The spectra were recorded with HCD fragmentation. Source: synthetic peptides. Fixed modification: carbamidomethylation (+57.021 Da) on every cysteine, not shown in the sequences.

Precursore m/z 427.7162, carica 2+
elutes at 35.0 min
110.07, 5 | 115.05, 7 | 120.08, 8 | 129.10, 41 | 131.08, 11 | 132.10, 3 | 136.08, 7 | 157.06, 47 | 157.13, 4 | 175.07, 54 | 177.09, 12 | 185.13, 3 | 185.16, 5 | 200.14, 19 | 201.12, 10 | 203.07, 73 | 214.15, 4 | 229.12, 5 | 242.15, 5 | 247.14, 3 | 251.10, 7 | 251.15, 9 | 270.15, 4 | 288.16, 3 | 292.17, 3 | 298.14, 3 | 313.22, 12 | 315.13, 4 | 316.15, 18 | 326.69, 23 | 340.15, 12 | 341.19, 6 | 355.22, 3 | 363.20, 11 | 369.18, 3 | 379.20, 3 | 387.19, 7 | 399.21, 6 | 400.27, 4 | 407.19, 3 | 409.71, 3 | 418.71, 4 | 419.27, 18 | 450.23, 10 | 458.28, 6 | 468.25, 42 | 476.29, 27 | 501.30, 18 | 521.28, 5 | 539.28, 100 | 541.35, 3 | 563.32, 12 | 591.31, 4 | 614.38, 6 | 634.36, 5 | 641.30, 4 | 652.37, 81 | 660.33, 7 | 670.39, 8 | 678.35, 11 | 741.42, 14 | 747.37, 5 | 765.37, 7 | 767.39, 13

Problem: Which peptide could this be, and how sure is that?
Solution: SDLAKYSA (confidence 0.99)

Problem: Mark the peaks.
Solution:
- 539.28: y5
- 652.37: y6
- 203.07: b2
- 175.07: a2
- 468.25: y4
- 476.29: internal LAKY
- 326.69: y6++
- 200.14: internal AK
- 316.15: b3
- 767.39: y7
- 340.15: y3
- 177.09: y2
- 313.22: internal LAK
- 678.35: b6
- 363.20: internal AKY
- 450.23: y4-H2O
- 201.12: internal DL-CO
- 251.10: internal YS
- 136.08: immonium Y
- 660.33: b6-H2O
- 765.37: b7
- 387.19: b4
- 521.28: y5-H2O
- 747.37: b7-H2O
- 229.12: internal DL
- 634.36: y6-H2O
- 270.15: y5++
- 157.13: internal LA-CO
- 418.71: precursor-H2O++
- 185.13: internal LA
- 298.14: b3-H2O
- 379.20: internal KYS
- 292.17: internal KY
- 288.16: a3
- 369.18: b4-H2O

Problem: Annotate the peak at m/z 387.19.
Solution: Peak m/z 387.19 -> b4: the first 4 residues (SDLA), charge 1+.

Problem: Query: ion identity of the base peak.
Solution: That peak, m/z 539.28, is y5: the last 5 residues (AKYSA), charge 1+.

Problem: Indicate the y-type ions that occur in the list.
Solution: y2, y3, y4, y5, y6 and y7.

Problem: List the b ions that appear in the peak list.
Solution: b2, b3, b4, b6 and b7.